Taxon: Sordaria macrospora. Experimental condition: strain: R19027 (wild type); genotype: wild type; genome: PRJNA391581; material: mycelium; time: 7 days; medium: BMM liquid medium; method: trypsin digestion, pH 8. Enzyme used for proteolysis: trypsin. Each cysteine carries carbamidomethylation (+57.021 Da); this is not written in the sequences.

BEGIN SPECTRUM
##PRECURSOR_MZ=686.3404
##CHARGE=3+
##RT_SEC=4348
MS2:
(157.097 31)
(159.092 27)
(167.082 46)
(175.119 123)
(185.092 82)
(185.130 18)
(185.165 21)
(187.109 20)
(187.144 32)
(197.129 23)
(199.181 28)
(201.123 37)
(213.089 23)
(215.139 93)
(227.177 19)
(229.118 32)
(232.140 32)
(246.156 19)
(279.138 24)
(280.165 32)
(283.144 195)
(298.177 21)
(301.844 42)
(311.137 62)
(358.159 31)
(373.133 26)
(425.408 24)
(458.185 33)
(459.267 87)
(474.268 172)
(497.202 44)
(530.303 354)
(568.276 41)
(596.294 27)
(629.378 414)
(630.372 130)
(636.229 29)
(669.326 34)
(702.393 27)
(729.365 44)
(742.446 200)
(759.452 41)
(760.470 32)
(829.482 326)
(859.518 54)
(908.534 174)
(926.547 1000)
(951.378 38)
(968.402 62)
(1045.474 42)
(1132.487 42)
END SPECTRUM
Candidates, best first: {"YFADVEENYPSIVANVAR": "secure"}
PTMs: none
Chemical formula: C93H137N23O30
Monoisotopic mass: 2055.9902 Da
Share of listed intensity explained: 75%
Cleavages seen: 11 of 17
Protein's organism: Sordaria macrospora
Precursor neutral mass: 2055.999 Da
Stretches of unproven order: Y1-F2, A3-D4, V5-N8, N15-V16
Assigned peaks: 157.10 int. PS-CO, 167.08 int. PS-H2O, 175.12 y1, 185.09 int. PS, 201.12 int. SI, 229.12 int. VE, 246.16 y2, 280.17 int. PSI-H2O, 283.14 a2, 298.18 int. PSI, 311.14 b2, 358.16 int. VEE, 373.13 int. EEN, 459.27 y4, 497.20 b4, 530.30 y5, 629.38 y6, 742.45 y7, 829.48 y8, 908.53 y9-H2O, 926.55 y9, 951.38 b8-NH3, 968.40 b8